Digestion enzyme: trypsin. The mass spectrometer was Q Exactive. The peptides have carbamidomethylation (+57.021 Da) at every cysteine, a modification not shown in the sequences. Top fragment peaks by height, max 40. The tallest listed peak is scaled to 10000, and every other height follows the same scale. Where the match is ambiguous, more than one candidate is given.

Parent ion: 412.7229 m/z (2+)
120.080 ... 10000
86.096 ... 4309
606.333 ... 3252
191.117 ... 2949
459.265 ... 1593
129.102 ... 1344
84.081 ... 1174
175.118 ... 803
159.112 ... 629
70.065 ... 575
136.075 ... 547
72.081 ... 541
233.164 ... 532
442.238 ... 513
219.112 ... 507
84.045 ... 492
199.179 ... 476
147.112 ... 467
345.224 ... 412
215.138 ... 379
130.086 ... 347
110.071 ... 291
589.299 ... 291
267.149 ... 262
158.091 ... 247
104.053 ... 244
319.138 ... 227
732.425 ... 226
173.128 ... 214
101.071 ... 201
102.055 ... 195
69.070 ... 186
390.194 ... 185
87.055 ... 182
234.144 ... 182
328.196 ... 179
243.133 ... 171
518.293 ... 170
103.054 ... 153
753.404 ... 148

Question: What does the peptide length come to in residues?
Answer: 7 amino acid residues.

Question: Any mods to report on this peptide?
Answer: No reportable modification.

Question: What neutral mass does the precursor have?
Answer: 823.431 Da, i.e. (m/z − 1.00728) × 2.

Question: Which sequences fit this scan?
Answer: AFFNGLR
Conf.: 0.99

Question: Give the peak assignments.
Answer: imm. F at 120.080; imm. L/I at 86.096; y5 at 606.333; a2 at 191.117; y4 at 459.265; y1 at 175.118; y4-NH3 at 442.238; b2 at 219.112; y3 at 345.224; y1-NH3 at 158.091; int FNG at 319.138; imm. N at 87.055; y3-NH3 at 328.196; y6 at 753.404

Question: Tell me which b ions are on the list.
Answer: b2.

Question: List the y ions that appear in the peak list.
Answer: y1, y3, y4, y5 and y6.